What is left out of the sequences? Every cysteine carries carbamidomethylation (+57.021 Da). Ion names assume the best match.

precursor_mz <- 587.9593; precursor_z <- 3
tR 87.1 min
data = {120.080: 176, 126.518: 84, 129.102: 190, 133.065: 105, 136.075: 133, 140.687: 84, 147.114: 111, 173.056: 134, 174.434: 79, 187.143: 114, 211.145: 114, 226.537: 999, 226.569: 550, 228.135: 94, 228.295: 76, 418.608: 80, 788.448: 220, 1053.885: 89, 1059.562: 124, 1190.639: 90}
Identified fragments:
m/z 147.11: y1 +K
m/z 788.45: y6
m/z 1190.64: y10
m/z 173.06: b2 +DG
m/z 129.10: y1-H2O
m/z 228.14: int. AGV
m/z 120.08: F immonium
Suggested sequence: DGDGAGVMTGIPHLFFK, probable, 90%
Modifications: none
Chemical formula: C80H120N20O23S
Bond coverage: 4 of 16
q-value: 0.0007
Measured neutral mass: 1760.856 Da
Order taken from the database: D1-G2, D3-V7, M8-I11, P12-F16

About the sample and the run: The analysed material came from Fomitopsis pinicola. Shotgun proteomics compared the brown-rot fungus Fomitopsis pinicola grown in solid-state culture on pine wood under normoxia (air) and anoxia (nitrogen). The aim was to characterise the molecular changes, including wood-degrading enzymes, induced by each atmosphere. The proteins were cleaved with trypsin. MS/MS acquired on Orbitrap Exploris 480.